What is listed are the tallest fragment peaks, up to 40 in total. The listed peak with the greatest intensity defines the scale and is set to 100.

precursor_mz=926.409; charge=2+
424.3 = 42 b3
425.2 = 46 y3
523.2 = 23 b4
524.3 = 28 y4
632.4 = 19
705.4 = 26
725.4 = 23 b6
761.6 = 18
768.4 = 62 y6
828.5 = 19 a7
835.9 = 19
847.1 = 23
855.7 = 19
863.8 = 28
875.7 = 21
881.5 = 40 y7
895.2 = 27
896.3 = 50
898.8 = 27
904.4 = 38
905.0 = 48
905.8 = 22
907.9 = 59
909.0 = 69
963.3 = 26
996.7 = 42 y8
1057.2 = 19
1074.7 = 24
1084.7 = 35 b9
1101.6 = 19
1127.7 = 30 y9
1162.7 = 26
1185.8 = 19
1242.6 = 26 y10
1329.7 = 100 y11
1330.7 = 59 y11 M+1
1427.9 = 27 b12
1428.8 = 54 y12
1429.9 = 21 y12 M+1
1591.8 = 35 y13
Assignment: M(+15.99)IYVSDMDIDEVSYR
Conf.: near certain, 99%
Share of listed intensity explained: 52%
Bond coverage: 10 of 14
Protein's organism: Butyrivibrio fibrisolvens
Measured neutral mass: 1850.803 Da

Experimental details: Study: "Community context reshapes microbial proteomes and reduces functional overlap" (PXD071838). Seven gut bacterial species were grown in YCFA medium with wheat straw fiber or fructose as single cultures, pairwise cultures and four-member consortia to test how community partners reshape each species' proteome. Cell pellets and culture supernatants were profiled by GeLC-MS/MS or fractionated shotgun proteomics. Proteins were subjected to digestion with trypsin. These are CID spectra. Fragment masses are of low resolution, good to about 0.5 m/z.